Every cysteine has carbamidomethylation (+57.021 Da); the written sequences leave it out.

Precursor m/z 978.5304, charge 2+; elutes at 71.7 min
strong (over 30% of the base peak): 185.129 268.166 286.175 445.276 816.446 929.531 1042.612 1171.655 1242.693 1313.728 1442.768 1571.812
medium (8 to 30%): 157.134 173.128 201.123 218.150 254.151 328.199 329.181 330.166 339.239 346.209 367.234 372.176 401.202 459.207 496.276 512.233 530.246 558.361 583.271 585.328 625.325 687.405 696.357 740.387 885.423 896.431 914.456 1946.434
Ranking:
- IATVEEAAELIEELVQAK (99%)
Molecular formula: C86H146N20O31
Theoretical neutral mass: 1955.0463 Da
Mass error: -0.0 ppm
Intensity explained: 85%
Backbone bonds with an ion: 15 of 17
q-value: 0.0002
Neutral mass: 1955.046 Da
Residues whose order the peaks leave open: I1-A2, A17-K18
Ion assignments: 157.13 a2; 185.13 b2; 201.12 y2-NH3; 218.15 y2; 268.17 b3-H2O; 286.18 b3; 328.20 y3-H2O; 329.18 y3-NH3; 330.17 internal TVE; 346.21 y3; 367.23 b4-H2O; 372.18 internal IEE; 401.20 internal ATVE; 445.28 y4; 459.21 internal TVEE; 496.28 b5-H2O; 558.36 y5; 625.33 b6-H2O; 687.41 y6; 696.36 b7-H2O; 816.45 y7; 896.43 b9-H2O; 929.53 y8; 1042.61 y9; 1171.66 y10; 1242.69 y11; 1313.73 y12; 1442.77 y13; 1571.81 y14

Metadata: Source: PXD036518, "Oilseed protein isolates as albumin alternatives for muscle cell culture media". Conditions of this sample: organism: Brassica napus; material: rapeseed protein isolate; extract: alkaline extraction, acid precipitation, soluble at pH 7.2, ultrafiltration 3 kDa. The protein sample was treated with trypsin for digestion. Data were collected with HCD fragmentation on Orbitrap Exploris 480.